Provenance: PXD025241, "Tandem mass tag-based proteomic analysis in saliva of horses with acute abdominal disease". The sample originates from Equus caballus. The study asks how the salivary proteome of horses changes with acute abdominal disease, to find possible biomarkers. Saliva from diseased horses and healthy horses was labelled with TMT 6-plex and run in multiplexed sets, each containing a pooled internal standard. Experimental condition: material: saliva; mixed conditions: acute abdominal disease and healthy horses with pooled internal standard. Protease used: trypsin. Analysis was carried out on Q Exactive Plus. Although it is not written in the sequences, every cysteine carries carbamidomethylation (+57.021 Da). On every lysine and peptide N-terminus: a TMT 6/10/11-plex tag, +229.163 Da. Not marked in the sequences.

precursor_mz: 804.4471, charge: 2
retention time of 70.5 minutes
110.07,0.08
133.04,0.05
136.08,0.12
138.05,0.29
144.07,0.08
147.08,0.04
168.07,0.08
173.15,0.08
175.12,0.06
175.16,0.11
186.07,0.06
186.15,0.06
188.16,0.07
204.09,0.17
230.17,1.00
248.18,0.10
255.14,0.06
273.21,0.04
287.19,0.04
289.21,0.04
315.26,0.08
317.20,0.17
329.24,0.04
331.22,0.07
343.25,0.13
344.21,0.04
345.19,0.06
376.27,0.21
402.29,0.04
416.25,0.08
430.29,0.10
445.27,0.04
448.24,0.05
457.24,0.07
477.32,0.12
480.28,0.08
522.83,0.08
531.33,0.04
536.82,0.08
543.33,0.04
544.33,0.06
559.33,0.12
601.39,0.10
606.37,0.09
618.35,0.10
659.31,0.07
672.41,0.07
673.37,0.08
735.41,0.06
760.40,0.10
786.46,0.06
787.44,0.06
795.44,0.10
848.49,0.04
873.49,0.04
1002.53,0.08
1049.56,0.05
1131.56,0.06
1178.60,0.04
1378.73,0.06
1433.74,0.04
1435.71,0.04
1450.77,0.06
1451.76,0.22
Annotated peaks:
m/z 376.27: y1
m/z 477.32: y2
m/z 606.37: y3
m/z 735.41: y4
m/z 848.49: y5
m/z 1049.56: y7
m/z 1178.60: y8
m/z 317.20: b1
m/z 430.29: b2
m/z 559.33: b3
m/z 673.37: b4
m/z 760.40: b5
m/z 873.49: b6
m/z 1002.53: b7
m/z 1131.56: b8
m/z 289.21: a1
m/z 402.29: a2
m/z 531.33: a3
m/z 795.44: precursor-H2O++
m/z 230.17: tag ion
ID: SLENSLEETK
ID confidence: 99%
Elemental formula: C63[13C]8H120N14[15N]2O25
Monoisotopic mass: 1606.8820 Da
Matched intensity: 43%
Bonds covered: 9 of 9
Measured neutral mass: 1606.880 Da
Peptide ends: one end was not made by the enzyme
Residues whose order the peaks leave open: none